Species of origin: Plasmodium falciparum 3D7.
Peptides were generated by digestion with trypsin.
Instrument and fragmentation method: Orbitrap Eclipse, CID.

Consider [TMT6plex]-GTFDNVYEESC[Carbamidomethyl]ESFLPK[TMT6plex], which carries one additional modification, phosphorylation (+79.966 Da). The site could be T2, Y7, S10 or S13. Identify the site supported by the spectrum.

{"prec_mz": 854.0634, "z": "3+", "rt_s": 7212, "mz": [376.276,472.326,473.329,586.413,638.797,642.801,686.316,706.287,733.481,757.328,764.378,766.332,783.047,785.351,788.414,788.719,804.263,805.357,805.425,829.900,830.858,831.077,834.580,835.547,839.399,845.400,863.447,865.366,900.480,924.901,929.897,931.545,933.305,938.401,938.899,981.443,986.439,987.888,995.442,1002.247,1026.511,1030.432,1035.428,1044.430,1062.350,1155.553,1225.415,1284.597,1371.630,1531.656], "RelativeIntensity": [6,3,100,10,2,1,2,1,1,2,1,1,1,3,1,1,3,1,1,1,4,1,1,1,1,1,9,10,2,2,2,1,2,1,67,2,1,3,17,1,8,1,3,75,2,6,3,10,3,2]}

The residue carrying it is S13: [TMT6plex]-GTFDNVYEESC[Carbamidomethyl]ES[Phospho]FLPK[TMT6plex]. y5 at 900.480, b10 at 1371.630 and b11 at 1531.656 will fit S13 but will not fit S10. S13 fits b7 at 1026.511, b8 at 1155.553 and b9 at 1284.597; the alternative, Y7, fails to. The assignment to S13 agrees with b6 at 863.447, b7 at 1026.511 and b9 at 1284.597, while the assignment to T2 does not.

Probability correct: 99%
Annotated peaks: 473.329 -> y2 | 1284.597 -> b9 | 586.413 -> y3 | 863.447 -> b6 | 1026.511 -> b7 | 1155.553 -> b8 | 376.276 -> y1 | 1371.630 -> b10 | 900.480 -> y5 | 1531.656 -> b11 | 638.797 -> y8^2 | 733.481 -> y4 | 764.378 -> b5 | 931.545 -> y6-98